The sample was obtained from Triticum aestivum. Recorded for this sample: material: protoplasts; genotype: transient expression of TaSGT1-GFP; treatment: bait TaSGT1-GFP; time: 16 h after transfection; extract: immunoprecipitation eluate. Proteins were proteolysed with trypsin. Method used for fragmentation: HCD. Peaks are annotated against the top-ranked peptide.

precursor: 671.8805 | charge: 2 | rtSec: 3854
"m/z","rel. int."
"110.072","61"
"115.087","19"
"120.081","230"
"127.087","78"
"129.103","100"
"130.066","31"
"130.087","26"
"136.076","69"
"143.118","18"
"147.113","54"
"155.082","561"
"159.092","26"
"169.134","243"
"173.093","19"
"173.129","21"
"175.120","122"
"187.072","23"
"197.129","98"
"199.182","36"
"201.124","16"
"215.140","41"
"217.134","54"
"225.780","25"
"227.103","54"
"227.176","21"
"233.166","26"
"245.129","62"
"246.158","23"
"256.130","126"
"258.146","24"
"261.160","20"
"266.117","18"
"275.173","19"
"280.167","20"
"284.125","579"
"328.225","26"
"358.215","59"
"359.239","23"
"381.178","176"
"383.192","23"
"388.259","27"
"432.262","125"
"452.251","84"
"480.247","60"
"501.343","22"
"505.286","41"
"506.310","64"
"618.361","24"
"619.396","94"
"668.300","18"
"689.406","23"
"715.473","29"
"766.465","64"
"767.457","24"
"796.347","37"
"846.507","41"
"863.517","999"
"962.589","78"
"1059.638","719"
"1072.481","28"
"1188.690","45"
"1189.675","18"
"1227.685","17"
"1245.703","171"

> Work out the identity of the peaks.
y1 +R 175.12 | y2 +A 246.16 | y3 +L 359.24 | y4 +F 506.31 | y5 +L 619.40 | y6 +F 766.47 | y7 +P 863.52 | y7^2+ 432.26 | y8 +V 962.59 | y9 +P 1059.64 | y10 +E 1188.69 | y11 +G 1245.70 | b2 +PG 155.08 | b3 +E 284.13 | b4 +P 381.18 | b5 +V 480.25 | y11-H2O 1227.69 | b3-H2O 266.12 | a2 127.09 | a3 256.13 | a5 452.25 | internal PV-CO 169.13 | internal GE 187.07 | internal PV 197.13 | internal PF-CO 217.13 | internal EP 227.10 | internal FL-CO 233.17 | internal PF 245.13 | internal FL 261.16 | internal PFL 358.22 | internal GEPV 383.19 | internal PFLF 505.29 | internal PFLFLA 689.41 | immonium F 120.08

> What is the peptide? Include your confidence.
PGEPVPFLFLAR (confidence 0.99)

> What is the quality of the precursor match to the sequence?
Compared with the calculated m/z (671.8795), the error amounts to +1.4 ppm.

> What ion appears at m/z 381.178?
The peak at m/z 381.178 is assigned to b4, which represents the first 4 residues (PGEP), charge 1+.

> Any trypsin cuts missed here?
The peptide contains none.